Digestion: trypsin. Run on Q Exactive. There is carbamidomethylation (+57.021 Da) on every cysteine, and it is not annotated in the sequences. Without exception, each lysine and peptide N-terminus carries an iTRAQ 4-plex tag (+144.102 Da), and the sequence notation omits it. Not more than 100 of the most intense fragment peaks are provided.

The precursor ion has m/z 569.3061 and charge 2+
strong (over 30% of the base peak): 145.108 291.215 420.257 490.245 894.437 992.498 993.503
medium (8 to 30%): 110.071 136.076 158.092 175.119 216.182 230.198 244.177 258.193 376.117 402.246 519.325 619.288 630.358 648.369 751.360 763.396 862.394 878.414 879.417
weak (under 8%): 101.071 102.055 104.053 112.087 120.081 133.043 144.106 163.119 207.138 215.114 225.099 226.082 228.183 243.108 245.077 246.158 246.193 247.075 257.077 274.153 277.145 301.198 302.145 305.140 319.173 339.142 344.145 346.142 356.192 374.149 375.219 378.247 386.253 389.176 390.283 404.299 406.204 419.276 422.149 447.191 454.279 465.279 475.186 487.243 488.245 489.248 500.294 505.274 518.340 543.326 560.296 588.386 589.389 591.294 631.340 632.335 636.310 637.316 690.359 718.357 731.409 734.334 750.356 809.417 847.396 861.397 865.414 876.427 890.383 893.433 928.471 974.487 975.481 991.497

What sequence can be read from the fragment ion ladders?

The precursor at m/z 569.3061 with charge 2+ has a neutral mass of 1136.598 Da.

The y series goes from the C-terminus, and its starting value is water plus a proton (19.018):
y1 291.215: +272.197 = K(+144.10)
y2 420.257: +129.042 = E
y3 519.325: +99.068 = V
y4 648.369: +129.044 = E
y5 763.396: +115.027 = D
y6 894.437: +131.041 = M
Difference between MH+ and the last y ion: 243.17 = V with the terminal +144.10

b ions in order from the N-terminus, measured from a proton (1.007):
b1 244.177: +243.170 = V with the terminal +144.10
b2 375.219: +131.042 = M
b3 490.245: +115.026 = D
b4 619.288: +129.043 = E
b5 718.357: +99.069 = V
b6 847.396: +129.039 = E
From the final b ion to the full peptide (MH+, water subtracted): 272.20 = K(+144.10)

The sequence assigned to this spectrum is VMDEVEK, and its computed mass is 1136.599 Da.

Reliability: 99%
What each peak is: 102.055 immonium E; 104.053 immonium M; 145.108 intact tag; 216.182 a1; 244.177 b1; 245.077 internal DE; 247.075 internal MD; 291.215 y1; 344.145 internal DEV; 375.219 b2; 376.117 internal MDE; 402.246 y2-H2O; 420.257 y2; 475.186 internal MDEV; 490.245 b3; 519.325 y3; 560.296 precursor-H2O++; 591.294 a4; 619.288 b4; 630.358 y4-H2O; 631.340 y4-NH3; 648.369 y4; 690.359 a5; 718.357 b5; 763.396 y5; 847.396 b6; 876.427 y6-H2O; 894.437 y6